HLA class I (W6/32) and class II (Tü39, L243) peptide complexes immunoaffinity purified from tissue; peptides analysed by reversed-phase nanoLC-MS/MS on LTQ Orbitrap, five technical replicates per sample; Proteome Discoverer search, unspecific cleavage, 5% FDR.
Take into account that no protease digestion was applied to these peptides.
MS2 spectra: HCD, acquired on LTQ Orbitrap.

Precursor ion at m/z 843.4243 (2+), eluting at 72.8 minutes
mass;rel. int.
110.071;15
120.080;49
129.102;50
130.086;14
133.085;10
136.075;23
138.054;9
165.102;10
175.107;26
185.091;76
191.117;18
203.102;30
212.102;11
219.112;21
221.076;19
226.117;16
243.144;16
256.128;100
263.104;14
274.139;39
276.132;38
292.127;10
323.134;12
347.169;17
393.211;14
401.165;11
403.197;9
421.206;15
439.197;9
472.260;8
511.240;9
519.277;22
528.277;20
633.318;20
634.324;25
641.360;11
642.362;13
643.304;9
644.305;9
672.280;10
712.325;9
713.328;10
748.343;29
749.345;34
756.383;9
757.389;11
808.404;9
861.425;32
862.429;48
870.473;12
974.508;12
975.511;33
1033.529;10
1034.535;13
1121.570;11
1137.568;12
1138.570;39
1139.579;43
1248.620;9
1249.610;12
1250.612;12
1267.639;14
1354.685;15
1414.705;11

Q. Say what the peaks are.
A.
- 221.076: y2 +DS
- 519.277: y5 +KGI
- 633.318: y6 +N
- 748.343: y7 +D
- 861.425: y8 +I
- 974.508: y9 +I
- 1137.568: y10 +Y
- 203.102: b2 +TT
- 274.139: b3 +A
- 421.206: b4 +F
- 712.325: b6 +QY
- 185.091: b2-H2O
- 256.128: b3-H2O
- 403.197: b4-H2O
- 175.107: a2
- 393.211: a4
- 191.117: AF-CO internal
- 219.112: AF internal
- 243.144: NK internal
- 276.132: FQ internal
- 292.127: QY internal
- 347.169: AFQ internal
- 439.197: FQY internal
- 120.080: Imm-F
- 136.075: Imm-Y

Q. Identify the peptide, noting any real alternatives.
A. TTAFQYIIDNKGIDS - confident, 99%